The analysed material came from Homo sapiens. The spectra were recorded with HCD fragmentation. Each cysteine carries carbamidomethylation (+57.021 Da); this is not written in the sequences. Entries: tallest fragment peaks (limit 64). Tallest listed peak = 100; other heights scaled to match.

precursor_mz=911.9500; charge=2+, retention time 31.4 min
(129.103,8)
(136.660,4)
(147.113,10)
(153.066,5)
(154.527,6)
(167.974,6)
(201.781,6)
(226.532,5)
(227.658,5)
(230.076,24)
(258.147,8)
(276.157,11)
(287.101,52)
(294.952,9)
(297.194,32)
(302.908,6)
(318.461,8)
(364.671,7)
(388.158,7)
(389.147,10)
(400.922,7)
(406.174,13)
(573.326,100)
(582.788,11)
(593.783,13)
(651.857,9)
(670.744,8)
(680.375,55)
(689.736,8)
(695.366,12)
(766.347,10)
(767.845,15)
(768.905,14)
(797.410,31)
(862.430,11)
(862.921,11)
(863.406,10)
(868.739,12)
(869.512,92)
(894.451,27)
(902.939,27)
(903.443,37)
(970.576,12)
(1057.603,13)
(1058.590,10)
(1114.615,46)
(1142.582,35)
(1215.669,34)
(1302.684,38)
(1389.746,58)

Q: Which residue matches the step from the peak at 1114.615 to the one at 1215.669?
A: The gap equals 101.054 and corresponds to threonine (T), which has a residue mass of 101.048.

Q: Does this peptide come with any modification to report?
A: Modifications to report: none.

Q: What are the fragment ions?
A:
147.113: y1
276.157: y2
573.326: y5
869.512: y8
970.576: y9
1057.603: y10
1114.615: y11
1215.669: y12
1302.684: y13
651.857: y13++
1389.746: y14
695.366: y14++
768.905: y15++
797.410: y16++
230.076: b2
287.101: b3
129.103: y1-H2O
258.147: y2-H2O
902.939: precursor-H2O++
903.443: precursor-NH3++
297.194: int(PAK)
406.174: int(NGFS)

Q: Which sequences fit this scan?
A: DNGFSSTGSTPAKPTVEK
Confidence: very strong
Competing matches: none

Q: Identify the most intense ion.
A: Peak at m/z 573.326, assigned y5: the last 5 residues (PTVEK), charge 1+.